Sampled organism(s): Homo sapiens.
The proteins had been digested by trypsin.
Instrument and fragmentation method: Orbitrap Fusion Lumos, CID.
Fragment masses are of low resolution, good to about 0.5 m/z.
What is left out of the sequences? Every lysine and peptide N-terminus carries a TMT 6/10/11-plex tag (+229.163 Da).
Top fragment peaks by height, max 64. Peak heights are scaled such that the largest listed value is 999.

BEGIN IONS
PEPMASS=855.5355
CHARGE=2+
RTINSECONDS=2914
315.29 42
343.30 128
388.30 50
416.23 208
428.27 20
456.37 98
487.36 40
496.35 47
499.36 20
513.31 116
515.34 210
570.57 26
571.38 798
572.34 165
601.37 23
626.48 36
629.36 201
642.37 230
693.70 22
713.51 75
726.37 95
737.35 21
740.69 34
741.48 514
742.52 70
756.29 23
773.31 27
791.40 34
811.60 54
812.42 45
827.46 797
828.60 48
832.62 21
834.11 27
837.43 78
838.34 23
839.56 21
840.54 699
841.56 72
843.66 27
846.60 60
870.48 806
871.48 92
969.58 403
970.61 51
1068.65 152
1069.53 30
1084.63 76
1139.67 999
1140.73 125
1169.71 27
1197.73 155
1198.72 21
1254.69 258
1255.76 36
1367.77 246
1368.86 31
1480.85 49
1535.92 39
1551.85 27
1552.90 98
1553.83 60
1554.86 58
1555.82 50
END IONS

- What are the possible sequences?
  LLDAVVPFLPLQR
ID confidence: high

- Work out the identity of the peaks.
  416.23 (y3) | 513.31 (y4) | 626.48 (y5) | 773.31 (y6) | 870.48 (y7) | 969.58 (y8) | 1068.65 (y9) | 1139.67 (y10) | 570.57 (y10^2) | 1254.69 (y11) | 1367.77 (y12) | 343.30 (b1) | 456.37 (b2) | 571.38 (b3) | 642.37 (b4) | 741.48 (b5) | 840.54 (b6) | 1084.63 (b8) | 1197.73 (b9) | 1535.92 (b12) | 496.35 (y4-NH3) | 315.29 (a1) | 428.27 (a2) | 713.51 (a5) | 1169.71 (a9) | 846.60 (parent-H2O^2) | 572.34 (b3 isotope) | 742.52 (b5 isotope) | 841.56 (b6 isotope) | 871.48 (y7 isotope) | 970.61 (y8 isotope) | 1069.53 (y9 isotope) | 1140.73 (y10 isotope) | 1198.72 (b9 isotope) | 1255.76 (y11 isotope) | 1368.86 (y12 isotope)

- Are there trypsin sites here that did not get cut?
  Count: 0.

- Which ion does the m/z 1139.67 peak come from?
  The ion y10 accounts for m/z 1139.67: the last 10 residues (AVVPFLPLQR), charge 1+.